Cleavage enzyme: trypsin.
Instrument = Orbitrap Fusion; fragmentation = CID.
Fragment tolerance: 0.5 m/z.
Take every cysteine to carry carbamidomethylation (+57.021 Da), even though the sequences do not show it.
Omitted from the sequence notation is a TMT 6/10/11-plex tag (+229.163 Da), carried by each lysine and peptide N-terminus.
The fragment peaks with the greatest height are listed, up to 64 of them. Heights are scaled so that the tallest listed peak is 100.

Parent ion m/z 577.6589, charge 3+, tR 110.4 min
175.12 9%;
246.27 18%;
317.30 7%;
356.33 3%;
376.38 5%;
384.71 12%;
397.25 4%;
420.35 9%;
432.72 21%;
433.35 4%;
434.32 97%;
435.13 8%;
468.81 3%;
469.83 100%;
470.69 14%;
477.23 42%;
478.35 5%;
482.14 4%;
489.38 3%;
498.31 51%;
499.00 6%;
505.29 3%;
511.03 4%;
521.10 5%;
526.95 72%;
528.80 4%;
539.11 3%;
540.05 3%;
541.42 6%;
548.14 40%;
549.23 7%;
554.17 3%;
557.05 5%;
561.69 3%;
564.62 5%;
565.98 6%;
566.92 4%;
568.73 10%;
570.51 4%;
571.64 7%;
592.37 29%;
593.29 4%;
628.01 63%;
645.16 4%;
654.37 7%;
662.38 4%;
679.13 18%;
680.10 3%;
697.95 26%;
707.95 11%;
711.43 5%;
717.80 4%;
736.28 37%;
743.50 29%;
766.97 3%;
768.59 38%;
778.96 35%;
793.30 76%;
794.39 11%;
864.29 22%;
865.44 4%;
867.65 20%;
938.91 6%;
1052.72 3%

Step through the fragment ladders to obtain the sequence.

The precursor is at m/z 577.6589, its charge is 3+, and its neutral mass is 1729.955 Da.

y ions, from the C-terminus, starting at water plus a proton (19.018):
y1 175.12: +156.10 = R
y2 246.27: +71.15 = A
y3 317.30: +71.03 = A
y4 477.23: +159.93 = C(+57.02)
y5 548.14: +70.91 = A
y6 679.13: +130.99 = M
y7 736.28: +57.15 = G
y8 793.30: +57.02 = G
y9 864.29: +70.99 = A
Spacing between the final y ion and MH+: 866.67 = an unassigned stretch

b series, read from the N-terminus, starting from a proton (1.007):
b 541.42: +540.41 = an unassigned stretch
b 654.37: +112.95 = L/I
b 711.43: +57.06 = G
b 768.59: +57.16 = G
b 867.65: +99.06 = V
b 1052.72: +185.07 = tentatively A + N, or G + Q, order unknown

That gives <540.41>LGGVAGGMACAAR; these steps do not settle the rest. Mass does not tell L from I, so L stands for either.

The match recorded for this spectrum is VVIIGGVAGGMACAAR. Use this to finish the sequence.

540.41: [TMT6plex]-VVI, 540.384 by calculation
Calculated mass 1729.953 Da; observed 1729.955 Da.

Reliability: high
Matched peaks:
mz,ion
175.12,y1
246.27,y2
317.30,y3
384.71,b6²⁺
397.25,y8²⁺
432.72,y9²⁺
434.32,b7²⁺
469.83,b8²⁺
477.23,y4
478.35,y4 iso1
482.14,y10²⁺
498.31,b9²⁺
526.95,b10²⁺
541.42,b3
548.14,y5
549.23,y5 iso1
592.37,b11²⁺
628.01,b12²⁺
654.37,b4
679.13,y6
680.10,y6 iso1
707.95,b13²⁺
711.43,b5
736.28,y7
743.50,b14²⁺
768.59,b6
778.96,b15²⁺
793.30,y8
794.39,y8 iso1
864.29,y9
865.44,y9 iso1
867.65,b7
1052.72,b10